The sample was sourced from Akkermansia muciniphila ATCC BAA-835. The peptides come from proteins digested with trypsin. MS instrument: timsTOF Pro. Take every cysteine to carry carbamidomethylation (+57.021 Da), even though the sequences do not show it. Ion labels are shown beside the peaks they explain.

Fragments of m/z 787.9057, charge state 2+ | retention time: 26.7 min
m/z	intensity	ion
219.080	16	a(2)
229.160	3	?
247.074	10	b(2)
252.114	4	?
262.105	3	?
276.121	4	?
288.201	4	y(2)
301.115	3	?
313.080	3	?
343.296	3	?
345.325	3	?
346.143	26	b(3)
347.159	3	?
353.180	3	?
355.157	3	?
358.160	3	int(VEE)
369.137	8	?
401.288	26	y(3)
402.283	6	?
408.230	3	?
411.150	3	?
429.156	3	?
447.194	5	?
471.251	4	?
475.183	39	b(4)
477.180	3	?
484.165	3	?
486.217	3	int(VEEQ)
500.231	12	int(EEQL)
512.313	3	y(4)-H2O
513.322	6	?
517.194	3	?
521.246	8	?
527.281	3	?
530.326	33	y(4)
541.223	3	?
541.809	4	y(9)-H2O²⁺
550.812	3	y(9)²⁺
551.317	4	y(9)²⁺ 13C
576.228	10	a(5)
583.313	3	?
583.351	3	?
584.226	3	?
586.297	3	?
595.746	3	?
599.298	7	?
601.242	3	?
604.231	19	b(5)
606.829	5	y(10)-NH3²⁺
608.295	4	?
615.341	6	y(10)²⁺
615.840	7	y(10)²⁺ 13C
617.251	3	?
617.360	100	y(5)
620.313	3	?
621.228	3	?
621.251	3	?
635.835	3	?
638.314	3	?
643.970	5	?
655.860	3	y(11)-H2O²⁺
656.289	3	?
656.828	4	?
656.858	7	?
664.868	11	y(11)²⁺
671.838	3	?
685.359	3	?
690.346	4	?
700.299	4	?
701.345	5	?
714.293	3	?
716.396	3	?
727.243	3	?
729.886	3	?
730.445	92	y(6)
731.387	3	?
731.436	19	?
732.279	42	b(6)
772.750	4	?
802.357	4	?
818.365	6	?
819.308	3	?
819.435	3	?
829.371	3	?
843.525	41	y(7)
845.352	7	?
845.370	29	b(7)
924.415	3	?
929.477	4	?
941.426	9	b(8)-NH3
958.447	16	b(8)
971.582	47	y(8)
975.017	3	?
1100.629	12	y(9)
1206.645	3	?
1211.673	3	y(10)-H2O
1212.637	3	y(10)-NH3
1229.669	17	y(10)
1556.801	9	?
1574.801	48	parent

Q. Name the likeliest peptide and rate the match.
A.
1) DMVEEQLLSEILR | 99%

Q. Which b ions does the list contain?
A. b2, b3, b4, b5, b6, b7 and b8.

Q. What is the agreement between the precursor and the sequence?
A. The theoretical value, m/z 787.9084, yields a relative error of -3.4 ppm.